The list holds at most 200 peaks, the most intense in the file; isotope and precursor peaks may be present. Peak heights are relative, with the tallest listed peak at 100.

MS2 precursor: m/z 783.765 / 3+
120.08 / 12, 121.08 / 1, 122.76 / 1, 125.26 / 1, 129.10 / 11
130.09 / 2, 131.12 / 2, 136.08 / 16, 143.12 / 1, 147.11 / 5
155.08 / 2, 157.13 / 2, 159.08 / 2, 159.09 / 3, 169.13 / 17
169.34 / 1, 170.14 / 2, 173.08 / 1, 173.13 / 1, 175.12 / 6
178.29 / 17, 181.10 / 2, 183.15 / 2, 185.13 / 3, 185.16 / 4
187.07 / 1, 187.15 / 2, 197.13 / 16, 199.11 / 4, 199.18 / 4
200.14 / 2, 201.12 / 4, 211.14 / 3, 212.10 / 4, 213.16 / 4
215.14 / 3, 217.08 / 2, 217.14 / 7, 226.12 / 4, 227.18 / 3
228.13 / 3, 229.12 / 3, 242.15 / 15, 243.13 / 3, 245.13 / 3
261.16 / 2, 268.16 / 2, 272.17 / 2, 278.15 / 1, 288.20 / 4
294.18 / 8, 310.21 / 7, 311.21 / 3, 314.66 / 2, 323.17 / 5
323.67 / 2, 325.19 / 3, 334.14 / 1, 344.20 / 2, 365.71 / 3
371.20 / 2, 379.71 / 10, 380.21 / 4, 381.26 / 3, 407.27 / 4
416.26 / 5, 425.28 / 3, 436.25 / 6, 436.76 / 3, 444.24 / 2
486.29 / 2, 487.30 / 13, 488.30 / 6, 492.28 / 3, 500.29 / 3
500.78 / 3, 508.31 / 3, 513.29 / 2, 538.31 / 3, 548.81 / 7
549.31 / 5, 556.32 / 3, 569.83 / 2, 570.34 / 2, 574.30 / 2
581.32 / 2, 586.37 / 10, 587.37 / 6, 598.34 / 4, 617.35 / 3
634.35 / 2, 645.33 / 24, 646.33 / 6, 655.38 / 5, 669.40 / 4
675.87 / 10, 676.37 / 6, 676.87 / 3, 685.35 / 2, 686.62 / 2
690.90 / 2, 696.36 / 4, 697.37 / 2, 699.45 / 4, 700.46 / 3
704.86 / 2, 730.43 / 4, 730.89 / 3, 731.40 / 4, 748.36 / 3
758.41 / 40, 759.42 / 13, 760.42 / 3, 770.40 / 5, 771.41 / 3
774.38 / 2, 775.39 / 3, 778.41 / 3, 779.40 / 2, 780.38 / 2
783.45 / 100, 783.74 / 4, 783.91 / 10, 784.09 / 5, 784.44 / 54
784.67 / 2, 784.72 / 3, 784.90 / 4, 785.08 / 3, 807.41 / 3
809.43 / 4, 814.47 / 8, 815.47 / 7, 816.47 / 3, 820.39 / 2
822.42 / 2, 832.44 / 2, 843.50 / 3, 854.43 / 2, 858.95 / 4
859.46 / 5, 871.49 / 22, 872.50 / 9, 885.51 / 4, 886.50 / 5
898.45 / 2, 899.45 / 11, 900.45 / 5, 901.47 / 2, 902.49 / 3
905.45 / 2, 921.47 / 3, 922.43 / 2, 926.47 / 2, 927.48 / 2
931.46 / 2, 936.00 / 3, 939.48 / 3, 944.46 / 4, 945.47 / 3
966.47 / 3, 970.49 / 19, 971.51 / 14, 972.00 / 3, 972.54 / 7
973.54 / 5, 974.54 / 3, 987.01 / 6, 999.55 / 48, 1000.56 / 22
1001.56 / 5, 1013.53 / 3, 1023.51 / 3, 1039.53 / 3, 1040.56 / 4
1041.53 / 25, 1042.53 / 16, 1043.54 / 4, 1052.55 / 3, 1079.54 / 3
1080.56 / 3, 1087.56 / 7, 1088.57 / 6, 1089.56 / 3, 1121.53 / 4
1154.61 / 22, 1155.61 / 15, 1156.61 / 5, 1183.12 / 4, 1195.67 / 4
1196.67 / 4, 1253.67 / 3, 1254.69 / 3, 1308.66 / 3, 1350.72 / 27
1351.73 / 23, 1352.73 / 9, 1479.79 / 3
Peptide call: TRTSQAILQPVLAAEDFTIFK, 0.99
PTMs: none
Monoisotopic mass: 2348.2740 Da
Matched intensity: 51%
Backbone bonds with an ion: 16 of 20
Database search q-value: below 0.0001
Measured neutral mass: 2348.273 Da
Residues the ladder does not order: T1-Q5
Marked peaks:
120.08 immonium F
121.08 immonium F M+1
129.10 y1-H2O+
130.09 y1-NH3+
147.11 y1+
157.13 AI-CO internal
169.13 PV-CO internal
170.14 PV-CO internal M+1
185.13 AI internal
185.16 VL-CO internal
187.15 TI-CO internal
197.13 PV internal
199.18 IL-CO internal
213.16 VL internal
215.14 TI internal
226.12 QP internal
227.18 IL internal
242.15 LQ internal
261.16 IF internal
294.18 y2+
310.21 PVL internal
314.66 b6-NH3++
323.17 b6++
323.67 b6++ M+1
325.19 QPV internal
371.20 b7-NH3++
379.71 b7++
380.21 b7++ M+1
407.27 y3+
436.25 b8++
436.76 b8++ M+1
500.29 b9++
508.31 y4+
548.81 b10++
549.31 b10++ M+1
574.30 b5+
598.34 b11++
645.33 b6+
646.33 b6+ M+1
655.38 y5+
675.87 y12++
676.37 y12++ M+1
676.87 y12++ M+2
730.89 y13-H2O++
731.40 y13-NH3++
758.41 b7+
759.42 b7+ M+1
760.42 b7+ M+2
770.40 y6+
771.41 y6+ M+1
843.50 a8+
871.49 b8+
872.50 b8+ M+1
899.45 y7+
970.49 y8+
999.55 b9+
1000.56 b9+ M+1
1001.56 b9+ M+2
1023.51 y9-H2O+
1041.53 y9+
1042.53 y9+ M+1
1043.54 y9+ M+2
1154.61 y10+
1155.61 y10+ M+1
1156.61 y10+ M+2
1195.67 b11+
1196.67 b11+ M+1
1253.67 y11+
1350.72 y12+
1351.73 y12+ M+1
1352.73 y12+ M+2
Probable second peptide in the scan: MLPTIIADNAGYDSADLVAQLR (3+, m/z 783.07): y1+ 175.12, b2+ 245.13, y2+ 288.20, y3+ 416.26, y4+ 487.30, y5+ 586.37, b6+ 669.40, y6+ 699.45, y8+ 885.51

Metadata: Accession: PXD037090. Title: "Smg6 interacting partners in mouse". This sample is of Mus musculus origin. The digestion used trypsin. Spectra were acquired by HCD fragmentation; the instrument was LTQ Orbitrap Elite.